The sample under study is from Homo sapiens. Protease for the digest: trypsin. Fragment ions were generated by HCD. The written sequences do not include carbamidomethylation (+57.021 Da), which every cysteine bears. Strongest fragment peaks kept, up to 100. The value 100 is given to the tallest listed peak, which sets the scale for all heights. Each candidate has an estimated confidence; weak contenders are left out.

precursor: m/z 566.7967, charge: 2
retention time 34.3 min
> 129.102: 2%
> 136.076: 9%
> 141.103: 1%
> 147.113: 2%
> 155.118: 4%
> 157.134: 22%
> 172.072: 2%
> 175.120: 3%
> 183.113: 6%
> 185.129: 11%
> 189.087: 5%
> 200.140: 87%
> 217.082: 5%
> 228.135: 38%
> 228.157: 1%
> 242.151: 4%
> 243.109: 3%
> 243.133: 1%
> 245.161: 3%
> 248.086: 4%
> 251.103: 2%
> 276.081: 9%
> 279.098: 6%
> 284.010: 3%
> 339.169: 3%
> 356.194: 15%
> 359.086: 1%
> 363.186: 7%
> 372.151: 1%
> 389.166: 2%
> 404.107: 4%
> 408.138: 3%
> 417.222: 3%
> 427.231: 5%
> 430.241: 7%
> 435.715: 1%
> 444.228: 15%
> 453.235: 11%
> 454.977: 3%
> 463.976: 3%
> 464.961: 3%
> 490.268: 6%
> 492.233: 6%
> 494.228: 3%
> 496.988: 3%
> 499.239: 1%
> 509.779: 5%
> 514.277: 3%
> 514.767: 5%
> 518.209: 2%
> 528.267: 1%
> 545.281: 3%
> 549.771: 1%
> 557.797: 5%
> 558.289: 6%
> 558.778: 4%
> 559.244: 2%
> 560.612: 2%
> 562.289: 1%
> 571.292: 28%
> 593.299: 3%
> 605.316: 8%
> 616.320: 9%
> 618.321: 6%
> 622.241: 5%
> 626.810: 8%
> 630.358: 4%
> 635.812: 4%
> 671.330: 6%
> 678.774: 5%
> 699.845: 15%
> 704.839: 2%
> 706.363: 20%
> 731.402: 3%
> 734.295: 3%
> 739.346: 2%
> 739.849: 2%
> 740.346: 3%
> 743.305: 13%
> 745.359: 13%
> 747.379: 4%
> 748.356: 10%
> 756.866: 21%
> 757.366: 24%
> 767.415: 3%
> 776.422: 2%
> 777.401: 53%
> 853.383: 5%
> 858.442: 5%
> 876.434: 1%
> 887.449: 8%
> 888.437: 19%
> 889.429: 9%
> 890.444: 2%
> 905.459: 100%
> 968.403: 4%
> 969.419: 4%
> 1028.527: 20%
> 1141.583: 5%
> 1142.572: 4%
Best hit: NIQATLESQ(deam)K
ID confidence: secure, 99%
Modifications: deamidation on Q9
Formula: C47H81N13O19
Theoretical neutral mass: 1131.5772 Da
Error: +1.5 ppm
Matched intensity: 51%
Protein match: Tumor necrosis factor alpha-induced protein 3 (TNFAIP3, P21580)
Observed mass: 1131.579 Da
Order taken from the database: S8-Q9
Fragment matches:
147.113,y1
363.186,y3
492.233,y4
605.316,y5
706.363,y6
777.401,y7
905.459,y8
453.235,y8^2
509.779,y9^2
228.135,b2
356.194,b3
427.231,b4
129.102,y1-H2O
887.449,y8-H2O
888.437,y8-NH3
444.228,y8-H2O^2
339.169,b3-NH3
200.140,a2
557.797,p-H2O^2
558.289,p-NH3^2
189.087,ES-CO internal
217.082,ES internal
242.151,IQ internal
243.133,LE internal